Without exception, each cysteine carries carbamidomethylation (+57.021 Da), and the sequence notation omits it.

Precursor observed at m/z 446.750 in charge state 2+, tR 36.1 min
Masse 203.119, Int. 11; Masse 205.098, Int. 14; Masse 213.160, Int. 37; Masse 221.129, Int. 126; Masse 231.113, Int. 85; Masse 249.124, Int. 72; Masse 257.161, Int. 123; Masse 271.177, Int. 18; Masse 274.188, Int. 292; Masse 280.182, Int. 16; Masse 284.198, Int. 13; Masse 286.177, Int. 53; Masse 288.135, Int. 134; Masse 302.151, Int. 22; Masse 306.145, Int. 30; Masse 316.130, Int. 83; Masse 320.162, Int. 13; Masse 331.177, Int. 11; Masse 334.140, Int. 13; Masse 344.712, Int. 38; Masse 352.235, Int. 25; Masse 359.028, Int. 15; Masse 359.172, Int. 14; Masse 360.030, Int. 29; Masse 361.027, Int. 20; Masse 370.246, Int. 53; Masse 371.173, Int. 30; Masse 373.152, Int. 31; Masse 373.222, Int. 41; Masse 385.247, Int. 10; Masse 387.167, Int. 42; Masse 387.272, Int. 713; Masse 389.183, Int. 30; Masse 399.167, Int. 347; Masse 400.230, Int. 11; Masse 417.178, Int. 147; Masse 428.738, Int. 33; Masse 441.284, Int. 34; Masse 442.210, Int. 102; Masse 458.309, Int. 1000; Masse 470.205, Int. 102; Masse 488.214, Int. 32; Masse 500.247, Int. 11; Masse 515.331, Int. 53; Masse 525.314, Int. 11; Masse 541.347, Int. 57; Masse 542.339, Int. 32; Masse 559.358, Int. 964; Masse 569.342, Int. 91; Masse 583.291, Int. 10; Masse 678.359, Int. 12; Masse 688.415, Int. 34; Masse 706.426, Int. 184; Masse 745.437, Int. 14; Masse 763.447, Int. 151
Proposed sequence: EGFTALVR
Confidence: confident
Other contenders: none in contention
Modifications: none | Chemical formula: C40H65N11O12 | Explained intensity: 79% | Cleavages seen: 6 of 7 | Observed mass: 891.485 Da | Order taken from the database: V7-R8
Peak annotations: 205.098 (internal GF); 213.160 (internal LV); 221.129 (internal FT-CO); 231.113 (internal FT-H2O); 249.124 (internal FT); 257.161 (y2-NH3); 271.177 (y5-H2O^2); 274.188 (y2); 280.182 (y5^2); 284.198 (internal ALV); 286.177 (internal TAL); 302.151 (internal FTA-H2O); 306.145 (a3); 316.130 (b3-H2O); 320.162 (internal FTA); 334.140 (b3); 344.712 (y6-H2O^2); 370.246 (y3-NH3); 373.222 (y7-H2O^2); 385.247 (internal TALV); 387.272 (y3); 417.178 (b4-H2O); 441.284 (y4-NH3); 458.309 (y4); 488.214 (b5-H2O); 541.347 (y5-H2O); 559.358 (y5); 688.415 (y6-H2O); 706.426 (y6); 745.437 (y7-H2O); 763.447 (y7)

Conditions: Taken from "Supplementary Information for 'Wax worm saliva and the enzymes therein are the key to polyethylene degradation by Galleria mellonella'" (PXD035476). Material from Galleria mellonella was analysed. The sample: material: saliva; time: larva; medium: beeswax. Enzyme: trypsin. MS/MS acquired on Q Exactive HF.